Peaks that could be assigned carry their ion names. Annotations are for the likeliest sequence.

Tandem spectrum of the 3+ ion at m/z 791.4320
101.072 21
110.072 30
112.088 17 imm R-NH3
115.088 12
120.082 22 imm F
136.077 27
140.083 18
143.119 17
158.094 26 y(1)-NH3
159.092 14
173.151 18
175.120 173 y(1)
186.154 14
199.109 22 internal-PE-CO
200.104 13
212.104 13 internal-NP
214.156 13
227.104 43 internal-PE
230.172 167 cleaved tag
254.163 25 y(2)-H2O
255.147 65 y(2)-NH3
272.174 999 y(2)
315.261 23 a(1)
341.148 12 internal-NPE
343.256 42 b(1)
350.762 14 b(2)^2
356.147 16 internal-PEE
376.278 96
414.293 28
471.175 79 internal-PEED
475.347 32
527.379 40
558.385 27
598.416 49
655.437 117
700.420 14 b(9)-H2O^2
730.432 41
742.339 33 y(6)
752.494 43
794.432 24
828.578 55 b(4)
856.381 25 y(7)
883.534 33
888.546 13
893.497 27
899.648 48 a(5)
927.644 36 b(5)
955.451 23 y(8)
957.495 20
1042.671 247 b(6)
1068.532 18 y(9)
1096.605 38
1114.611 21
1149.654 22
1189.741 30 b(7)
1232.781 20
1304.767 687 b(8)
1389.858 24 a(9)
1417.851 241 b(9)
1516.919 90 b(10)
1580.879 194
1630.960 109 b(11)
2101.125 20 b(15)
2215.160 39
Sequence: (tmt)-LK(tmt)AGVDFDLVNPEEDPR
Posterior probability: 99%
Calculated mass: 2371.2789 Da
Intensity explained: 75%
Protein match: Malic enzyme (NADP) (maeB, Q0KCX7)
Precursor neutral mass: 2371.274 Da
Order not shown by the fragments: A3-G4, P12-D15

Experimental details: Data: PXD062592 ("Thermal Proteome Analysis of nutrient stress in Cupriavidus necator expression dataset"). Species: Cupriavidus necator H16. The sample: strain: H16; material: cells. For digestion, trypsin was used. Instrument for these spectra: Q Exactive. These are deconvoluted peaks, so an ion of higher charge, the precursor included, can appear at its 1+ m/z.